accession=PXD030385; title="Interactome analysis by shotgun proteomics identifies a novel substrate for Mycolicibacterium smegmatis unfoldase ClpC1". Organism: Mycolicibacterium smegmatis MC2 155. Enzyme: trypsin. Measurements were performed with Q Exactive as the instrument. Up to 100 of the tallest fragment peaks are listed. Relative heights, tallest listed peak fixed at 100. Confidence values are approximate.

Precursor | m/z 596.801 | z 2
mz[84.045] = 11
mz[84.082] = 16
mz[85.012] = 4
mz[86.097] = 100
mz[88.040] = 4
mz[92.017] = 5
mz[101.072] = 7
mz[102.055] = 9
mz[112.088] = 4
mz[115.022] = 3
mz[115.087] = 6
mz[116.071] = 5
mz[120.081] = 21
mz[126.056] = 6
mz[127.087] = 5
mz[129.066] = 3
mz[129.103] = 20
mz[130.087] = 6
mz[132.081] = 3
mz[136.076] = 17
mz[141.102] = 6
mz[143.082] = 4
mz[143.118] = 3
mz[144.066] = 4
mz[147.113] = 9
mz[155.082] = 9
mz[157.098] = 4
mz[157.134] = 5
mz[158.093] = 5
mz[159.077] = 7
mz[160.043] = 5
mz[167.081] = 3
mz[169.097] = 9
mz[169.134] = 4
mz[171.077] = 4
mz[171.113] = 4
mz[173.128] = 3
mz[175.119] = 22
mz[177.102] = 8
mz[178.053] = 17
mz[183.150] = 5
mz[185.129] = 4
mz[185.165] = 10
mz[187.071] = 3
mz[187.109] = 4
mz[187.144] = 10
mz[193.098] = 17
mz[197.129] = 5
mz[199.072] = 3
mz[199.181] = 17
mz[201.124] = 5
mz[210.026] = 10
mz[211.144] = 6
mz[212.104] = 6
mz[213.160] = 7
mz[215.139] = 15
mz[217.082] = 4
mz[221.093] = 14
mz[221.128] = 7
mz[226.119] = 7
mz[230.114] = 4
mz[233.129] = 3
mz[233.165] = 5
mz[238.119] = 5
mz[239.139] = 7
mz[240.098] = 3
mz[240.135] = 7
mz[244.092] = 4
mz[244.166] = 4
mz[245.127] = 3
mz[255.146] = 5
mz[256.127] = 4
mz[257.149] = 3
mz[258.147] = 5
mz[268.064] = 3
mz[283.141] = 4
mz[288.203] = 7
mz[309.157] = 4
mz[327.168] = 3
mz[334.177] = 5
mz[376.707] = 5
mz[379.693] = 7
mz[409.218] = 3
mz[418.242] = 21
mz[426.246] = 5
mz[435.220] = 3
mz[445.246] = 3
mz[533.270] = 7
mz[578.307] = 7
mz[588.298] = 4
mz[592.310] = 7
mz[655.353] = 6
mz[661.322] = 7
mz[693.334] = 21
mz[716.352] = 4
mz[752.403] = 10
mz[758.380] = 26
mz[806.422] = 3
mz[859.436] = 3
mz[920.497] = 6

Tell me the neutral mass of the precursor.
From (m/z − 1.00728) × 2 we get 1191.587 Da.

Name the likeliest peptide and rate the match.
  GYLTPGAN(+0.98)GVSR, probability 0.99

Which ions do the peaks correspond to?
86.097,imm(L/I)
758.380,y8
175.119,y1
418.242,y4
136.076,imm(Y)
193.098,a2
221.093,b2
379.693,y8^2
661.322,y7
226.119,int(PGA)
533.270,y5
158.093,y1-17
334.177,b3
244.092,int(GAN(+0.98))
112.088,imm(R-17)
859.436,y9
435.220,b4
327.168,int(TPGA)
245.127,y2-17

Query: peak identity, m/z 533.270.
The ion observed at m/z 533.270 is y5. It represents the last 5 residues (NGVSR), charge 1+.

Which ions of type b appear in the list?
b2, b3 and b4.

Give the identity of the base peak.
At m/z 86.097 the ion is imm(L/I), which denotes the immonium ion of leucine or isoleucine.